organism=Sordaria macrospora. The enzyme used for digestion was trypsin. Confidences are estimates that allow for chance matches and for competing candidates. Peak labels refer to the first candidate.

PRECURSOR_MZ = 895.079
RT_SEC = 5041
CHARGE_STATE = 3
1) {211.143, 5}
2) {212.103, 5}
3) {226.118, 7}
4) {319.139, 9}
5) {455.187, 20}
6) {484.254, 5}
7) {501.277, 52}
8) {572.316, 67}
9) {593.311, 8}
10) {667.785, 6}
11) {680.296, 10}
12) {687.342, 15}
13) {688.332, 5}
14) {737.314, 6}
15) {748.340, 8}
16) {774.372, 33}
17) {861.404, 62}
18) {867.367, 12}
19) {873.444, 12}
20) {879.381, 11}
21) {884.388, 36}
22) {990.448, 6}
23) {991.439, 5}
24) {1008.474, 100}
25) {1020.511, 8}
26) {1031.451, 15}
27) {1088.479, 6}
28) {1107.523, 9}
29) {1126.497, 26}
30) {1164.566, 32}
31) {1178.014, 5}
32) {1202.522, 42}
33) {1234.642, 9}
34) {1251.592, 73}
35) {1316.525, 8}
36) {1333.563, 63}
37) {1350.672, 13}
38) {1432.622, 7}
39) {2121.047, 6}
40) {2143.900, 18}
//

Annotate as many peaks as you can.
501.277 (y4), 572.316 (y5), 687.342 (y6), 774.372 (y7), 861.404 (y8), 1008.474 (y9), 1164.566 (y11), 1251.592 (y12), 1350.672 (y13), 212.103 (b2), 455.187 (b4), 680.296 (b6), 737.314 (b7), 884.388 (b8), 1031.451 (b9), 1088.479 (b10), 1202.522 (b11), 1333.563 (b12), 1432.622 (b13), 484.254 (y4-17), 991.439 (y9-17), 867.367 (b8-17), 1316.525 (b12-17), 226.118 (int QP), 319.139 (int FGN)

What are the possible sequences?
NPDQPQGFFGNMVSGVFSSDAPQTR
Confidence: 0.95

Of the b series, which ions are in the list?
b2, b4, b6, b7, b8, b9, b10, b11, b12 and b13.

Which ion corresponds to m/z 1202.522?
The m/z 1202.522 peak is b11, meaning the first 11 residues (NPDQPQGFFGN), charge 1+.

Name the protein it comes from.
Dopey N-terminal domain-containing protein (SMACR_00389, A0A8S8ZNZ1), residues 1181 to 1205.